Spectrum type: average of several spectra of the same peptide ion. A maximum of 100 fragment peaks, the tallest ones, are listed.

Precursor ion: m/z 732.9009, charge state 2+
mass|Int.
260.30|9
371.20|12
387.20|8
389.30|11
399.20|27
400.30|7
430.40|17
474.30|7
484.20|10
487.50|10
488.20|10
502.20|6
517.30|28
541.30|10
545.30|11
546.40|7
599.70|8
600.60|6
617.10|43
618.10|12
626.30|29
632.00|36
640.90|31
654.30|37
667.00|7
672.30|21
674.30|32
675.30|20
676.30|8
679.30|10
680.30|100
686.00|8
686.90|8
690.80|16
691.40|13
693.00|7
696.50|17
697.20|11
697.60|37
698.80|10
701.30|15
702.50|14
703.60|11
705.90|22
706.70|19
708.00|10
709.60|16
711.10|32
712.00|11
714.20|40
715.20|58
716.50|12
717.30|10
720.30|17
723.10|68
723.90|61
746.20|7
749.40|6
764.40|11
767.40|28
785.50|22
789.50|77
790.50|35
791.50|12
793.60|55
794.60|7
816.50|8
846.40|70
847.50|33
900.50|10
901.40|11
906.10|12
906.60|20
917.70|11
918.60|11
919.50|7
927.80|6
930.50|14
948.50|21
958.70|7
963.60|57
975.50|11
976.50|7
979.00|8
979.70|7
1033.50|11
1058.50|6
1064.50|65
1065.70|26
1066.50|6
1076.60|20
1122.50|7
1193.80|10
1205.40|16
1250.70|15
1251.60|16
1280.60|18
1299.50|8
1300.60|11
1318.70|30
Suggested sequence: ALSETGLLYQELK
Confidence: very strong
PTMs: none
Calculated monoisotopic mass: 1463.7872 Da
Intensity explained: 37%
Organism: Schizosaccharomyces pombe
Assigned peaks:
m/z 260.30: y2+
m/z 371.20: y3-H2O+
m/z 389.30: y3+
m/z 474.30: a5+
m/z 484.20: b5-H2O+
m/z 502.20: b5+
m/z 517.30: y4+
m/z 541.30: b6-H2O+
m/z 640.90: y11++
m/z 654.30: b7-H2O+
m/z 672.30: b7+
m/z 680.30: y5+
m/z 697.60: y12++
m/z 767.40: b8-H2O+
m/z 785.50: b8+
m/z 793.60: y6+
m/z 794.60: y6+ M+1
m/z 906.60: y7+
m/z 930.50: b9-H2O+
m/z 948.50: b9+
m/z 963.60: y8+
m/z 1058.50: b10-H2O+
m/z 1064.50: y9+
m/z 1065.70: y9+ M+1
m/z 1076.60: b10+
m/z 1193.80: y10+
m/z 1280.60: y11+
m/z 1300.60: b12-H2O+
m/z 1318.70: b12+

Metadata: The sample originates from Schizosaccharomyces pombe. Peptide fragmentation: CID. Fragments were measured at unit resolution, so match them within 0.5 m/z.